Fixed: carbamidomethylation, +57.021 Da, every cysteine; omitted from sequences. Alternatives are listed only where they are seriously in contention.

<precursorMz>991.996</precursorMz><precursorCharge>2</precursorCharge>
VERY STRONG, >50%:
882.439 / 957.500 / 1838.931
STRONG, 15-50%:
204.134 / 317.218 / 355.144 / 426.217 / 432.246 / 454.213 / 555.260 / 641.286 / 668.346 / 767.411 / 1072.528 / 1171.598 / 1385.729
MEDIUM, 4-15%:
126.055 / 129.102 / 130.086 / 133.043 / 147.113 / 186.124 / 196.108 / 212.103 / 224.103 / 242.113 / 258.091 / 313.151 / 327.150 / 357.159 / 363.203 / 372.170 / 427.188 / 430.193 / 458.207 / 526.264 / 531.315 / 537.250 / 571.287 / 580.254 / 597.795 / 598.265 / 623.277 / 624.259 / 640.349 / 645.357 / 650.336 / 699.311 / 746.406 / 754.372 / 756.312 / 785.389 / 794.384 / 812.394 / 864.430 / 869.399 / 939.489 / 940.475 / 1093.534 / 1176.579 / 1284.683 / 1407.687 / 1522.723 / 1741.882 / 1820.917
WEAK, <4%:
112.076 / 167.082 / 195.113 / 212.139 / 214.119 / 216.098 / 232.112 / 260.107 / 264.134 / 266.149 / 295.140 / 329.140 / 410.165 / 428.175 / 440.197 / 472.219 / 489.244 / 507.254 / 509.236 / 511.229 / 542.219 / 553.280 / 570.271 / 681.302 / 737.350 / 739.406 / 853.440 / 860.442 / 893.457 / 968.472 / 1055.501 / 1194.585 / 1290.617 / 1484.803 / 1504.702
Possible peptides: {"GSPPCVTLVDPNTNVDIGK": "99%"}
Molecular formula: C84H139N23O30S
Theoretical neutral mass: 1981.9779 Da
Bond coverage: 16 of 18
Measured neutral mass: 1981.977 Da
Peak labels: 147.11 (y1), 204.13 (y2), 317.22 (y3), 432.25 (y4), 531.32 (y5), 645.36 (y6), 746.41 (y7), 860.44 (y8), 957.50 (y9), 1072.53 (y10), 1171.60 (y11), 1284.68 (y12), 1385.73 (y13), 1484.80 (y14), 1741.88 (y16), 1838.93 (y17), 242.11 (b3), 598.27 (b6), 699.31 (b7), 812.39 (b8), 129.10 (y1-18), 130.09 (y1-17), 186.12 (y2-18), 939.49 (y9-18), 940.48 (y9-17), 1055.50 (y10-17), 1820.92 (y17-18), 224.10 (b3-18), 580.25 (b6-18), 681.30 (b7-18), 794.38 (b8-18), 893.46 (b9-18), 214.12 (a3), 570.27 (a6), 195.11 (PP internal), 212.10 (PN internal), 216.10 (NT internal), 232.11 (CV-28 internal), 258.09 (PC internal), 260.11 (CV internal), 295.14 (PNT-18 internal), 313.15 (PNT internal), 355.14 (PPC internal), 357.16 (PCV internal), 428.18 (DPNT internal), 430.19 (TNVD internal), 454.21 (PPCV internal), 458.21 (PCVT internal), 526.26 (PNTNV internal), 555.26 (PPCVT internal), 571.29 (PCVTL internal), 641.29 (PNTNVD internal), 668.35 (PPCVTL internal), 133.04 (Imm-C(cam))

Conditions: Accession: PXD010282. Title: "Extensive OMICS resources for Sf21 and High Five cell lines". Organisms in this study: Spodoptera frugiperda and Trichoplusia ni. Conditions of this sample: strain: Sf21; material: cells; extract: tryptic peptides, high pH reversed-phase prefractionated; method: MaxQuant Andromeda peak list, HCD FTMS. Proteins were subjected to digestion with trypsin. Fragment peaks have been charge-reduced to 1+ wherever their charge could be determined.